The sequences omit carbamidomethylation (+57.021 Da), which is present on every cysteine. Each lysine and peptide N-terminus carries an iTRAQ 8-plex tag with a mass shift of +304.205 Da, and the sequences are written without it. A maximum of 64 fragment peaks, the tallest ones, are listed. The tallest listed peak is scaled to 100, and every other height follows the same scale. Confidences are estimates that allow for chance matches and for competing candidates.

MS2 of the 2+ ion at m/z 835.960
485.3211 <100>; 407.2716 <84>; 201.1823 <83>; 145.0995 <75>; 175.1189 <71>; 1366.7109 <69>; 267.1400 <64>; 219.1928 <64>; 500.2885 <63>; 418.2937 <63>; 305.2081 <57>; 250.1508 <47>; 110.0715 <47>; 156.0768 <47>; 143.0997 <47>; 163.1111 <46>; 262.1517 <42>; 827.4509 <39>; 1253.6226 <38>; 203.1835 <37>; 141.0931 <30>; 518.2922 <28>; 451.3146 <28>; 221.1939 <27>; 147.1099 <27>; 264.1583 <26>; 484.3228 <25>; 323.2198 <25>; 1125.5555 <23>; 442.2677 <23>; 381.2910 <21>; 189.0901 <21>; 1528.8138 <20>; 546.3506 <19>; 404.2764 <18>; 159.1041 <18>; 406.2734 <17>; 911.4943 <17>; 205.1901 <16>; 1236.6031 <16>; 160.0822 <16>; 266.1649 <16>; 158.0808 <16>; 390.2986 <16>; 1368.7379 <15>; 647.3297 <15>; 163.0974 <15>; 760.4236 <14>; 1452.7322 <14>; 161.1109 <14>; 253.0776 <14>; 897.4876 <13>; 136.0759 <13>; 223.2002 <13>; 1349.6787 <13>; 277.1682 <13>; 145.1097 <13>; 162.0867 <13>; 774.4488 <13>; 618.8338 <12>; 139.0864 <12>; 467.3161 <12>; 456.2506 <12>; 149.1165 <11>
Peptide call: LQNNHIETLER [0.99]
PTMs: only the fixed ones
Chemical formula: C64[13C]7H119N22[15N]O23
Calculated mass: 1669.9054 Da
Matched intensity: 27%
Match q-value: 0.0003
Species: Penaeus vannamei
Order not fixed by the main ion series: T8-E10
Marked peaks: 110.0715 = imm H, 175.1189 = y1, 390.2986 = a1, 418.2937 = b1, 456.2506 = b5++, 500.2885 = y4-H2O, 518.2922 = y4, 546.3506 = b2, 618.8338 = b8-H2O++, 647.3297 = y5, 760.4236 = y6, 774.4488 = b4, 827.4509 = precursor-NH3++, 897.4876 = y7, 911.4943 = b5, 1125.5555 = y9, 1236.6031 = y10-NH3, 1253.6226 = y10

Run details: The sample was obtained from Penaeus vannamei. Conditions of this sample: material: hepatopancreas; treatment: white spot syndrome virus infection; time: 12 h post infection. The enzyme used for digestion was trypsin. These spectra were measured on Q Exactive HF.